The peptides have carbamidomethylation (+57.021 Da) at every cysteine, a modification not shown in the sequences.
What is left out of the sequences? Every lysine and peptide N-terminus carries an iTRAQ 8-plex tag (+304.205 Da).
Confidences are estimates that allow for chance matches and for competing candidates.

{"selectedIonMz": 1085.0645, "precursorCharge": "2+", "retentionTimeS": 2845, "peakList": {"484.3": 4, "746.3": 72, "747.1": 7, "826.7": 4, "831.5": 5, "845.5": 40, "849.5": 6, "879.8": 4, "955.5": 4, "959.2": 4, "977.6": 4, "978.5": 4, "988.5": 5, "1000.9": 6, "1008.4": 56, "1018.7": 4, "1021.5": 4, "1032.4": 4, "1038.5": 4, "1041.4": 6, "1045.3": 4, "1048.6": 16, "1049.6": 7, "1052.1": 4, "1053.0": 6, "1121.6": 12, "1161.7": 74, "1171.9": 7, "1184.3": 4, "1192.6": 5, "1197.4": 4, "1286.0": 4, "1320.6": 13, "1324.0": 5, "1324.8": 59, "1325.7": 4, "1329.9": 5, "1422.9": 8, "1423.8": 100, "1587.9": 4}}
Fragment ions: 746.3: y7+; 845.5: y8+ +V; 1008.4: y9+ +Y; 1121.6: y10+ +I; 1192.6: y11+ +A; 1320.6: y12+ +Q; 849.5: b6+; 977.6: b7+ +Q; 1048.6: b8+ +A; 1161.7: b9+ +I; 1324.8: b10+ +Y; 1423.8: b11+ +V; 831.5: b6-H2O+; 1049.6: b8+ M+1; 1325.7: b10+ M+1
Peptide: GSITSVQAIYVPADDLTD, 0.90
Modifications: only the fixed ones
Formula: C88[13C]7H153N22[15N]O34
Theoretical neutral mass: 2168.1155 Da
Mass error: -0.5 ppm
Share of listed intensity explained: 80%
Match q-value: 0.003
Residues whose order the peaks leave open: G1-V6, P12-D18

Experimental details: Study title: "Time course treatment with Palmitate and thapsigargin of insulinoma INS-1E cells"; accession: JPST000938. Species of origin: Rattus rattus. Conditions of this sample: material: INS-1E insulinoma cells; strain: INS-1E. Enzymatic digestion was performed using trypsin. Data were collected with CID fragmentation on LTQ Orbitrap Velos. The fragment scans are low resolution (about ±0.5 m/z).